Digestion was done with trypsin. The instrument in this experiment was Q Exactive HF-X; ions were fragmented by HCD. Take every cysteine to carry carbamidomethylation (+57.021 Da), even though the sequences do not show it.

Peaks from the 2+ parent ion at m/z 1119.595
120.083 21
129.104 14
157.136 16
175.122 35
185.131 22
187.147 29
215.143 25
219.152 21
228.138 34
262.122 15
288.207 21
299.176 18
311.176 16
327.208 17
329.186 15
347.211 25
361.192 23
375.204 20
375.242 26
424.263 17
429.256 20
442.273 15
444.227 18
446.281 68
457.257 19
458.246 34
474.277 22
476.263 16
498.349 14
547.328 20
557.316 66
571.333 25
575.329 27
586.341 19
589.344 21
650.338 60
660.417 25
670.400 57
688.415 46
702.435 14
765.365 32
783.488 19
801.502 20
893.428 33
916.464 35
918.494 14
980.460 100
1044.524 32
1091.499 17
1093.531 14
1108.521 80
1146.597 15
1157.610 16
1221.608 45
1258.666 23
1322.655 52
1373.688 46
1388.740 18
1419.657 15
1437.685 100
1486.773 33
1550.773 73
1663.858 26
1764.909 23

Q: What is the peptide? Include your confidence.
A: VFGGLTLLDTLQSQDGM[Oxidation]ASLR
Estimated probability: 99%

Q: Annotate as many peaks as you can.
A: 120.083 is immonium F, 175.122 is y1+, 187.147 is LT-CO internal, 215.143 is LT internal, 219.152 is a2+, 228.138 is GGL internal, 262.122 is FGG internal, 288.207 is y2+, 311.176 is LQS-H2O internal, 329.186 is LQS internal, 361.192 is b4+, 375.242 is y3+, 429.256 is y4-NH3+, 446.281 is y4+, 474.277 is b5+, 557.316 is b6-H2O+, 575.329 is b6+, 586.341 is y6-CH4SO+, 650.338 is y6+, 660.417 is a7+, 670.400 is b7-H2O+, 688.415 is b7+, 765.365 is y7+, 783.488 is b8-H2O+, 801.502 is b8+, 893.428 is y8+, 916.464 is y9-CH4SO+, 980.460 is y9+, 1044.524 is y10-CH4SO+, 1091.499 is y10-NH3+, 1108.521 is y10+, 1157.610 is y11-CH4SO+, 1221.608 is y11+, 1258.666 is y12-CH4SO+, 1322.655 is y12+, 1373.688 is y13-CH4SO+, 1437.685 is y13+, 1486.773 is y14-CH4SO+, 1550.773 is y14+, 1663.858 is y15+, 1764.909 is y16+

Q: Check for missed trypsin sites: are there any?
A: The peptide contains none.

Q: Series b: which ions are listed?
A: b4, b5, b6, b7 and b8.

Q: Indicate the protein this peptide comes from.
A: Ribonucleoside-diphosphate reductase subunit beta (CNY62_10780, A0A291KHW6, Brochothrix thermosphacta), residues 88 to 108 (other genes whose proteins hold it: 1).